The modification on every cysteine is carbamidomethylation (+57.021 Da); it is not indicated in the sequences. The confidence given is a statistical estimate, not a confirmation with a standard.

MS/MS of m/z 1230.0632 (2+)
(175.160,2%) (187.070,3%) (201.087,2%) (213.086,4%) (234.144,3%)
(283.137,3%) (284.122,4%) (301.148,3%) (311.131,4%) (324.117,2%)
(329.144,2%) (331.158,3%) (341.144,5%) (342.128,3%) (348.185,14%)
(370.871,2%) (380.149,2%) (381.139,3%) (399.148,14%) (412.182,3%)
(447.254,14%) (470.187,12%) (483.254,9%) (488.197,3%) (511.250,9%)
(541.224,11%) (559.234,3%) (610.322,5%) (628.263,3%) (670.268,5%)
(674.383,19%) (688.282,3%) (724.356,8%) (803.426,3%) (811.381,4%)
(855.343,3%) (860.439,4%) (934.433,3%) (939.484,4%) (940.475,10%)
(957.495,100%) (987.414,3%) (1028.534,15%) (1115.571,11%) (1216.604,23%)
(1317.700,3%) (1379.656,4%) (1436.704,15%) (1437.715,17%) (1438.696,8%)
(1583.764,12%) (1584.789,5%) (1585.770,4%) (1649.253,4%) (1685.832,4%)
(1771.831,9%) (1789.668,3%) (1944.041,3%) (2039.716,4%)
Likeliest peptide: ETEGAAESTFGYTSAPGEGGIVNSK (very strong)
Modifications: none
Theoretical neutral mass: 2458.1136 Da
Intensity explained: 80%
Backbone bonds with an ion: 16 of 24
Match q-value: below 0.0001
From protein: SSR2 (MEDL_5306, A0A8S3Q078)
Residues: 82-106
Species: Mytilus edulis
Observed mass: 2458.112 Da
Labelled peaks: internal EG = 187.070, internal AE = 201.087, b2-18 = 213.086, y2 = 234.144, internal VNS-18 = 283.137, internal PGE = 284.122, internal VNS = 301.148, internal EGAA = 329.144, y3-17 = 331.158, internal PGEG = 341.144, b3-18 = 342.128, y3 = 348.185, b4-18 = 399.148, y4 = 447.254, b5-18 = 470.187, b5 = 488.197, internal PGEGGI = 511.250, b6-18 = 541.224, b6 = 559.234, b7-18 = 670.268, y7 = 674.383, b7 = 688.282, y8 = 803.426, y9 = 860.439, y10-18 = 939.484, y10-17 = 940.475, y10 = 957.495, y11 = 1028.534, y12 = 1115.571, y13 = 1216.604, y14 = 1379.656, y15 = 1436.704, y15 13C = 1437.715, y16 = 1583.764, y18 = 1771.831

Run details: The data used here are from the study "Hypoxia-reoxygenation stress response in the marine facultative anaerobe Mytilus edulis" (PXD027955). Derived from Mytilus edulis. Conditions of this sample: material: digestive gland mitochondria; extract: phosphoprotein enrichment; treatment: normoxic control. Protein cleavage by trypsin. Source instrument: Q Exactive.